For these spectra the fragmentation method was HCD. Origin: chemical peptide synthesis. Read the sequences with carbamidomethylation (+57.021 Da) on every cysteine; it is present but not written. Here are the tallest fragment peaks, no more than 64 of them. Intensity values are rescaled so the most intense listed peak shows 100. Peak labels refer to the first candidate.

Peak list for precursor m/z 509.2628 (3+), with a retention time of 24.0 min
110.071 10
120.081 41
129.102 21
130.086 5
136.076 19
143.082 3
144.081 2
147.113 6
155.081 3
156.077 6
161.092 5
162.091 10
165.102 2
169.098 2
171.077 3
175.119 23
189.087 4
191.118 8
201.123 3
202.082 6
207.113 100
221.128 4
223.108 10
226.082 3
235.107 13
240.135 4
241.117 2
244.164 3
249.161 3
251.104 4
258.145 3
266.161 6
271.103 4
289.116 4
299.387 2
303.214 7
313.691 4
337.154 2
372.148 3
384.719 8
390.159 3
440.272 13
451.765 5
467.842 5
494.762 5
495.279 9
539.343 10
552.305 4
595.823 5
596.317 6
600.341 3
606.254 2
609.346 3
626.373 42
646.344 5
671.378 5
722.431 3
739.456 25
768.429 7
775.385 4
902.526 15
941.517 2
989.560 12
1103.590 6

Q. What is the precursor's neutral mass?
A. Result 1524.767 Da; calc: (m/z − 1.00728) × 3.

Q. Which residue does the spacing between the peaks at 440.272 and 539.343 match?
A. A gap of 99.071 fits valine (V), residue mass 99.068.

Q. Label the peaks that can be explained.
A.
- 110.071: imm. H
- 120.081: imm. F
- 136.076: imm. Y
- 161.092: int(TS-CO)
- 171.077: int(TS-H2O)
- 175.119: y1+
- 189.087: int(TS)
- 201.123: int(LS)
- 202.082: int(SN)
- 207.113: a2+
- 223.108: int(SY-CO)
- 235.107: b2+
- 251.104: int(SY)
- 266.161: int(HK)
- 271.103: int(SNS-H2O)
- 289.116: int(SNS)
- 303.214: y2+
- 313.691: y5++
- 440.272: y3+
- 451.765: y7++
- 495.279: y8++
- 539.343: y4+
- 552.305: y9++
- 595.823: y10++
- 606.254: b6-H2O+
- 609.346: y5-NH3+
- 626.373: y5+
- 646.344: y11++
- 722.431: y6-NH3+
- 739.456: y6+
- 902.526: y7+
- 989.560: y8+
- 1103.590: y9+

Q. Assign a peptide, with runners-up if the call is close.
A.
1) SFTSNSYLSVHKR [very high]

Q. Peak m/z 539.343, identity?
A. The peak at m/z 539.343 comes from y4+, that is, the last 4 residues (VHKR), charge 1+.